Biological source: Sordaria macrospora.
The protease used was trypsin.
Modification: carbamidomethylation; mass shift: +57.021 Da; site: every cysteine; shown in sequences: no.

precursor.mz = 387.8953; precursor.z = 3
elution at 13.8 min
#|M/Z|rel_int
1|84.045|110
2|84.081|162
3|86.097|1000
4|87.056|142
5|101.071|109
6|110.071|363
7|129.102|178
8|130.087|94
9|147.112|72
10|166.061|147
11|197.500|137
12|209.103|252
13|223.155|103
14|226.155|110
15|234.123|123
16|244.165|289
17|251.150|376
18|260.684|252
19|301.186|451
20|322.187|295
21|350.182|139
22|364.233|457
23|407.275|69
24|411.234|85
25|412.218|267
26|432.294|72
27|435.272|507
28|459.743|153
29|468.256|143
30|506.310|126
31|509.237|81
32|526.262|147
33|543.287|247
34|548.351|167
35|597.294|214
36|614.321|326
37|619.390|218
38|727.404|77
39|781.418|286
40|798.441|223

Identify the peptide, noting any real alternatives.
LIHALANQGPK 0.99

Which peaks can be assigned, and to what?
imm. L/I: 86.097
b4: 435.272
b3: 364.233
y3: 301.186
internal IH: 251.150
imm. H: 110.071
y6: 614.321
internal IHA: 322.187
y2: 244.165
y8-17: 781.418
y4-17: 412.218
internal HA: 209.103
y5: 543.287
y8: 798.441
b6: 619.390
y6-17: 597.294
y1-18: 129.102
b5: 548.351
imm. K-17: 84.081
y9-17^2+: 459.743
y5-17: 526.262
y9^2+: 468.256
imm. N: 87.056
y2-18: 226.155
imm. Q-17: 84.045
imm. Q: 101.071
internal IH-28: 223.155
y1-17: 130.087
y4-18: 411.234
y7: 727.404
y1: 147.112
a4: 407.275